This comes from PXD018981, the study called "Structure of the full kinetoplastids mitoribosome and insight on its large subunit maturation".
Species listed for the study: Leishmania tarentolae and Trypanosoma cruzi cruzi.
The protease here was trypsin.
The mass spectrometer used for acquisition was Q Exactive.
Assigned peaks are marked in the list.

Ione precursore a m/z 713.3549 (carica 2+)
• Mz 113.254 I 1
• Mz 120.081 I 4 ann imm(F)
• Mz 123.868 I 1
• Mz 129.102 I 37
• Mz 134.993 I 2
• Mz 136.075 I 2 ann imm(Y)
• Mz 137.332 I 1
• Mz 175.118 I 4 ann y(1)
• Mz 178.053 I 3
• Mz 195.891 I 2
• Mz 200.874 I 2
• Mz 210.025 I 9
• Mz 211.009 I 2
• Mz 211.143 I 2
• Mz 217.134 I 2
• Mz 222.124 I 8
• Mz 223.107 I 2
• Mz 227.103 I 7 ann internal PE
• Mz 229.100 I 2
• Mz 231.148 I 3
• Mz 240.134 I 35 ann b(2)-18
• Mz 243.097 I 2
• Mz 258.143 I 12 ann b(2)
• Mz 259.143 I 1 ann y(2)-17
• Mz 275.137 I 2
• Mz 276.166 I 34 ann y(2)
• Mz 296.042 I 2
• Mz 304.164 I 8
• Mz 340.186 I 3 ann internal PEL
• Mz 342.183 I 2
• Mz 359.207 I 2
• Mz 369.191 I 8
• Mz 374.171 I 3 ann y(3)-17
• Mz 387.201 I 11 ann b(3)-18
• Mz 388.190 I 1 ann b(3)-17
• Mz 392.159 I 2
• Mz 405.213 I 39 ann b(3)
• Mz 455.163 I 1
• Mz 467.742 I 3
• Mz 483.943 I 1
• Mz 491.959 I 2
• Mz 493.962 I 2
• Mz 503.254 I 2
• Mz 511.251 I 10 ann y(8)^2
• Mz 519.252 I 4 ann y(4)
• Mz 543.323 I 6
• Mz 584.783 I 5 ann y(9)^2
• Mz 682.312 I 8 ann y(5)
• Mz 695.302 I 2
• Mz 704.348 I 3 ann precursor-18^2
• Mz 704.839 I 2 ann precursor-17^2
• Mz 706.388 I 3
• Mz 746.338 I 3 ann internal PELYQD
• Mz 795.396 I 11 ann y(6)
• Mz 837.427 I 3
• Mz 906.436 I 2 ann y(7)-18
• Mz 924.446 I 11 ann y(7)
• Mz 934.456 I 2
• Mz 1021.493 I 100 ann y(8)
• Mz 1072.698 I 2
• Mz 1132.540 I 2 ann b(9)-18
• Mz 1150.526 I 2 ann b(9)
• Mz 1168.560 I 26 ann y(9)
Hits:
#1 EKFPELYQDTR (0.99)
PTMs: none
Monoisotopic mass: 1424.6936 Da
Error: +1.2 ppm
Explained intensity: 72%
Backbone bonds with an ion: 8 of 10
Order not fixed by the main ion series: E1-K2, Q8-D9